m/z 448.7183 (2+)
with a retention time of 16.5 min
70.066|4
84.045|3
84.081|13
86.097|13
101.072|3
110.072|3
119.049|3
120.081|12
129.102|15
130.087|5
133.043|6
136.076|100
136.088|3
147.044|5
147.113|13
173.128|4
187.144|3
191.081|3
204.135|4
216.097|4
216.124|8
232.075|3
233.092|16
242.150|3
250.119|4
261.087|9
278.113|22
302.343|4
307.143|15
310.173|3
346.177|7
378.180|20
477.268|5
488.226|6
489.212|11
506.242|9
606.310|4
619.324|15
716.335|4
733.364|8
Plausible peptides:
#1 YNIQAC(cam)K (confidence 99%)
Modifications: carbamidomethylation on C6
Molecular formula: C38H61N11O12S
Error: -0.2 ppm
Intensity explained: 76%
Bond coverage: 6 of 6
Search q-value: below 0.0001
Precursor neutral mass: 895.422 Da
Order taken from the database: none
Assignments: 147.113 -> y1 | 307.143 -> y2 | 378.180 -> y3 | 506.242 -> y4 | 619.324 -> y5 | 733.364 -> y6 | 278.113 -> b2 | 129.102 -> y1-H2O | 130.087 -> y1-NH3 | 488.226 -> y4-H2O | 489.212 -> y4-NH3 | 716.335 -> y6-NH3 | 261.087 -> b2-NH3 | 250.119 -> a2 | 232.075 -> int AC(cam) | 242.150 -> int IQ | 84.045 -> imm. Q-NH3 | 84.081 -> imm. K-NH3 | 86.097 -> imm. L/I | 101.072 -> imm. Q | 133.043 -> imm. C(cam) | 136.076 -> imm. Y

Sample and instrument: Source organism: Giardia duodenalis assemblage B. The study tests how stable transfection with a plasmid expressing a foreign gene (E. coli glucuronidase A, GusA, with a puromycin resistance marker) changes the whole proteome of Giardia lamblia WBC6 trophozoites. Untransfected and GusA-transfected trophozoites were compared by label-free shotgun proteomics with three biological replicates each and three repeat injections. The sample: strain: WBC6; material: trophozoites; genotype: wild type (untransfected); medium: modified TYI-S-33. Digestion enzyme: trypsin. Acquisition details: instrument Q Exactive HF, fragmentation HCD.